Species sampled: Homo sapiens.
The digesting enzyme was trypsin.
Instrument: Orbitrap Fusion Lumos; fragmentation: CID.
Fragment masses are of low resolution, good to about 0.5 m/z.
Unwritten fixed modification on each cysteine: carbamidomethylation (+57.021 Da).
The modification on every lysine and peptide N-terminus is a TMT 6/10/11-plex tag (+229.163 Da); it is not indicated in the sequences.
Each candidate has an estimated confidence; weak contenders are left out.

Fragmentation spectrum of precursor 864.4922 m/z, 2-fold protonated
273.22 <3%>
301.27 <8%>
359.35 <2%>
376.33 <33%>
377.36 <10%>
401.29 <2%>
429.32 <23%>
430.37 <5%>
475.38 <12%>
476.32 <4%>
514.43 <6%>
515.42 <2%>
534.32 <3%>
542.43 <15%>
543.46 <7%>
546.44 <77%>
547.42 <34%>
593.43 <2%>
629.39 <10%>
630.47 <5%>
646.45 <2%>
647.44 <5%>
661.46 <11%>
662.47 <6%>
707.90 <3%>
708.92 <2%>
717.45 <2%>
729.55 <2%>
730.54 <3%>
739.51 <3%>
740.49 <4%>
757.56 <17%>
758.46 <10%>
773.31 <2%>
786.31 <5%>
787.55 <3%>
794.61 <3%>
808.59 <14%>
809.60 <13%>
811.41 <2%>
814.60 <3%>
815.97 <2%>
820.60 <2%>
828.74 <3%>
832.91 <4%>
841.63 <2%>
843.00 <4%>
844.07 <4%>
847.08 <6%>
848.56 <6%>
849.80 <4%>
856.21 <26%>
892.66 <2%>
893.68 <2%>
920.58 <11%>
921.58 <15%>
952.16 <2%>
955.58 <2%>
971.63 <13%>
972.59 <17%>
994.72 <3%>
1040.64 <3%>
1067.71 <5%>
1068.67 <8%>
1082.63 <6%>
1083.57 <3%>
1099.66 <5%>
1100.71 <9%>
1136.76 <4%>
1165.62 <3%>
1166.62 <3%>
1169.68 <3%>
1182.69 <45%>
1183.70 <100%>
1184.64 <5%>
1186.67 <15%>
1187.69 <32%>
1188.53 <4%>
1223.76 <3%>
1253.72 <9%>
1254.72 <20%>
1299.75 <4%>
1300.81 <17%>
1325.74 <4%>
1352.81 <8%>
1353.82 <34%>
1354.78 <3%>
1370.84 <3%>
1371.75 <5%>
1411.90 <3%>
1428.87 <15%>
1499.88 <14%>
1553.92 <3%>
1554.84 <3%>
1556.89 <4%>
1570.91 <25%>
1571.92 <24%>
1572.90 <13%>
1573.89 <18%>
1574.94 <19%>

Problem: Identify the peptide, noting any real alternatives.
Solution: {"AQLSQYFDAVK": 0.99}

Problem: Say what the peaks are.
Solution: {"546.44": "y3", "1182.69": "b8", "547.42": "y3 isotope", "376.33": "y1", "429.32": "b2", "757.56": "b5", "1186.67": "y8", "542.43": "b3", "808.59": "y5", "971.63": "y6", "475.38": "y2", "920.58": "b6", "661.46": "y4", "629.39": "b4", "377.36": "y1 isotope", "758.46": "b5 isotope", "1253.72": "b9", "301.27": "b1", "1352.81": "b10", "543.46": "b3 isotope", "1082.63": "y7-NH3", "514.43": "a3", "662.47": "y4 isotope", "1067.71": "b7", "630.47": "b4 isotope", "1099.66": "y7", "430.37": "b2 isotope", "1299.75": "y9", "476.32": "y2 isotope", "740.49": "b5-NH3", "1165.62": "b8-NH3", "273.22": "a1", "1083.57": "y7-NH3 isotope", "739.51": "b5-H2O", "1166.62": "b8-NH3 isotope", "1169.68": "y8-NH3", "359.35": "y1-NH3", "401.29": "a2", "729.55": "a5"}

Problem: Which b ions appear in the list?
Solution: b1, b2, b3, b4, b5, b6, b7, b8, b9 and b10.

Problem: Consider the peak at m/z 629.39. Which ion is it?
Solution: m/z 629.39 is assigned as b4, that is, the first 4 residues (AQLS), charge 1+.